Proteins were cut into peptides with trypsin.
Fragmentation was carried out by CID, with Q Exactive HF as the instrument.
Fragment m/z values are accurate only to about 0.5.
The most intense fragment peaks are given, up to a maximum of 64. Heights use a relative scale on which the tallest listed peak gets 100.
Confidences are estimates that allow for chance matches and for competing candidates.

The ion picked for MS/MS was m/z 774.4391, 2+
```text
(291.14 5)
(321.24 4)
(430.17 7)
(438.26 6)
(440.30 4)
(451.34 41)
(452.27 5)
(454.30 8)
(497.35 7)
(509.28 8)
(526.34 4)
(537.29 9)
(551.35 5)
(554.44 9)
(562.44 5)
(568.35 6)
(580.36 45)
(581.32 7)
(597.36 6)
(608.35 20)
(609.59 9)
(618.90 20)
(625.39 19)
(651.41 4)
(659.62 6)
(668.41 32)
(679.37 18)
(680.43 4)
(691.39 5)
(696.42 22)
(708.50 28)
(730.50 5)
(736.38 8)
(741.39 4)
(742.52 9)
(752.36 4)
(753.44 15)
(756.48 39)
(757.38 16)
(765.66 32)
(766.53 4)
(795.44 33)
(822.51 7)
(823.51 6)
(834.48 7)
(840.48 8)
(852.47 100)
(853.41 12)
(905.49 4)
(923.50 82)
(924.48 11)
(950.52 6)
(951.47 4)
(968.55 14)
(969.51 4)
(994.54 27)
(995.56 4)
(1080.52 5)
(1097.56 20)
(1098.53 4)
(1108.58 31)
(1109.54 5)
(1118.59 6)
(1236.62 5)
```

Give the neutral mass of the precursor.
The neutral mass is 1546.864 Da, from (m/z − 1.00728) × 2.

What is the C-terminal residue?
K, lysine.

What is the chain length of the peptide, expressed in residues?
12 residues in total.

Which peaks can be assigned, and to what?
[(440.30, "b4"), (451.34, "y1"), (452.27, "y1 iso1"), (526.34, "a5"), (537.29, "b5-NH3"), (554.44, "b5"), (562.44, "y2-H2O"), (580.36, "y2"), (581.32, "y2 iso1"), (597.36, "a6"), (608.35, "b6-NH3"), (618.90, "y9^2"), (625.39, "b6"), (668.41, "y10^2"), (679.37, "b7-NH3"), (680.43, "b7-NH3 iso1"), (691.39, "y3-NH3"), (696.42, "b7"), (708.50, "y3"), (736.38, "b8-NH3"), (753.44, "b8"), (765.66, "precursor-H2O^2"), (795.44, "y4"), (822.51, "b9-H2O"), (834.48, "y5-H2O"), (840.48, "b9"), (852.47, "y5"), (853.41, "y5 iso1"), (905.49, "y6-H2O"), (923.50, "y6"), (924.48, "y6 iso1"), (950.52, "b10-H2O"), (968.55, "b10"), (969.51, "b10 iso1"), (994.54, "y7"), (995.56, "y7 iso1"), (1080.52, "b11-NH3"), (1097.56, "b11"), (1098.53, "b11 iso1"), (1108.58, "y8"), (1109.54, "y8 iso1"), (1236.62, "y9")]

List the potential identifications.
- VLVQNAAGSQEK[TMTpro]	secure, 99%

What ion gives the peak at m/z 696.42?
The signal at m/z 696.42 corresponds to b7, namely the first 7 residues (VLVQNAA), charge 1+.

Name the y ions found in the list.
y1, y2, y3, y4, y5, y6, y7, y8, y9 and y10.